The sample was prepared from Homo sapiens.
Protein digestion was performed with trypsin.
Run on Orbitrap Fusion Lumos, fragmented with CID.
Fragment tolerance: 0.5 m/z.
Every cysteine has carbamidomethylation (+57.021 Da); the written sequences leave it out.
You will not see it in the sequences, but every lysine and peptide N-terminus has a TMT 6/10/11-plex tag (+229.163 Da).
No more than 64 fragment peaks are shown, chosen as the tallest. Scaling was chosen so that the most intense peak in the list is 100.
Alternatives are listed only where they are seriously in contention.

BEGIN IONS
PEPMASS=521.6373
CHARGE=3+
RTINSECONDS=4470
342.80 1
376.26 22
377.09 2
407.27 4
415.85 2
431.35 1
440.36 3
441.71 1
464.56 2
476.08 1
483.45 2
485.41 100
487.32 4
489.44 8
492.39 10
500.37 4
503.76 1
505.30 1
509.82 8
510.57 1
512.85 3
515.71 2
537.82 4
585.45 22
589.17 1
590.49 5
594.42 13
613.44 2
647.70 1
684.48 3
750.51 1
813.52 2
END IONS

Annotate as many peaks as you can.
| m/z | ion |
|---|---|
| 376.26 | y1 |
| 489.44 | y2 |
| 590.49 | y3 |
| 440.36 | y5++ |
| 613.44 | b4 |
| 684.48 | b5 |
| 813.52 | b6 |
| 407.27 | b6++ |
| 487.32 | b7++ |
| 537.82 | b8++ |
| 594.42 | b9++ |
| 585.45 | a4 or b9-H2O++ |
| 515.71 | p-H2O+++ |
| 377.09 | y1 M+1 |

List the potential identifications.
ANVVAECTLK
Estimated confidence: 99%

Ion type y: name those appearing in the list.
y1, y2, y3 and y5.